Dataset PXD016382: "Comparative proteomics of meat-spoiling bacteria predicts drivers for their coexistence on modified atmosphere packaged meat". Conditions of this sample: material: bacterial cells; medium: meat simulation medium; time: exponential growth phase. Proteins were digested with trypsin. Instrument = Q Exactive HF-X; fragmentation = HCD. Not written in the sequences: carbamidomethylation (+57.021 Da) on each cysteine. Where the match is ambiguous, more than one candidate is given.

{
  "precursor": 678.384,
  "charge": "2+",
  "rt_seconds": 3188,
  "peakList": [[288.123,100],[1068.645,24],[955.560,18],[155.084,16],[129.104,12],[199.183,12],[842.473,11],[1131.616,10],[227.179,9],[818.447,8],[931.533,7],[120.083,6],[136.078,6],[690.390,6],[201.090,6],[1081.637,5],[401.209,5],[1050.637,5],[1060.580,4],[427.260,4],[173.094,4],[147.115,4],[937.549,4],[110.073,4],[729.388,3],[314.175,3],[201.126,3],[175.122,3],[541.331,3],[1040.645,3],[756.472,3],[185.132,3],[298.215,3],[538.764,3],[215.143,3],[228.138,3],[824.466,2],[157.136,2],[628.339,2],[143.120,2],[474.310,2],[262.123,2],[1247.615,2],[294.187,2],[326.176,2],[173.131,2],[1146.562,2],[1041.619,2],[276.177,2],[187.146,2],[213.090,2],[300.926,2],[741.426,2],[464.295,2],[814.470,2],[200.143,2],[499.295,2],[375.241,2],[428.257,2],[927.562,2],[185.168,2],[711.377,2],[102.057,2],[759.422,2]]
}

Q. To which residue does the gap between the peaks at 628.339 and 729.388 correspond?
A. The gap comes to 101.049. The residue that fits is threonine (T), residue mass 101.048.

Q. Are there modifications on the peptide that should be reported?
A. No, none to report.

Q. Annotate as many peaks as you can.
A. [(102.057, "imm. E"), (155.084, "internal-PG"), (157.136, "internal-IA-28"), (173.094, "internal-AE-28"), (185.132, "internal-IA"), (187.146, "internal-TI-28"), (199.183, "internal-IL-28"), (201.090, "internal-AE"), (215.143, "internal-TI"), (227.179, "internal-IL"), (288.123, "y3"), (314.175, "internal-EIA"), (401.209, "y4"), (428.257, "b4"), (499.295, "b5"), (628.339, "b6"), (711.377, "b7-18"), (729.388, "b7"), (824.466, "b8-18"), (842.473, "b8"), (927.562, "a9"), (937.549, "b9-18"), (955.560, "b9"), (1040.645, "a10"), (1050.637, "b10-18"), (1068.645, "b10")]

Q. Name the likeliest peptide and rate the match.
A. KGEIAETILLPGD
Match confidence: high, 99%
Other possibilities: none

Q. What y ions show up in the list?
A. y3 and y4.